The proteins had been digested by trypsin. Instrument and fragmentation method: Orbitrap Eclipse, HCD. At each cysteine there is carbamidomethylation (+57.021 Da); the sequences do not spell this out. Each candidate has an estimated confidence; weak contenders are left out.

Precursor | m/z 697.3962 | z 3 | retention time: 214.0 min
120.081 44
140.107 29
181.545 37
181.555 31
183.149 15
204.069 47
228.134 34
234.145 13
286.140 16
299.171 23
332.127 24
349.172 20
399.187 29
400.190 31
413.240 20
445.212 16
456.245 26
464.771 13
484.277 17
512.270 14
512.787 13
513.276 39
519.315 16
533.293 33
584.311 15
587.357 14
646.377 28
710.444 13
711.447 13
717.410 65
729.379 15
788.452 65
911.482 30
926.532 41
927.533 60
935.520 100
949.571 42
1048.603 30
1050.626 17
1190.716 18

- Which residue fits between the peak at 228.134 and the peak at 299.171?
  Measured gap 71.037 versus residue mass 71.037: a match to alanine (A).

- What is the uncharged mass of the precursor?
  Computed: 2089.167 Da. Method: (m/z − 1.00728) × 3.

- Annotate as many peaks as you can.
  F immonium (120.081), b2 (228.134), y2 (234.145), b3 (299.171), y3 (349.172), int LK[+56.0262]D (413.240), int ALK[+56.0262]D (484.277), y4 (533.293), y5 (646.377), y6 (717.410), b7 (729.379), y7 (788.452), b9-18 (911.482), y8 (935.520), y9 (1048.603)

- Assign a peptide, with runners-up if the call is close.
  VQALTTDISLIFAALK[+56.0262]DSK [90%]

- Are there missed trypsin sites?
  Count: 0.

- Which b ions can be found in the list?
  b2, b3 and b7.

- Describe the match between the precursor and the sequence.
  Using the theoretical m/z of 697.3963, one obtains an error of -0.1 ppm.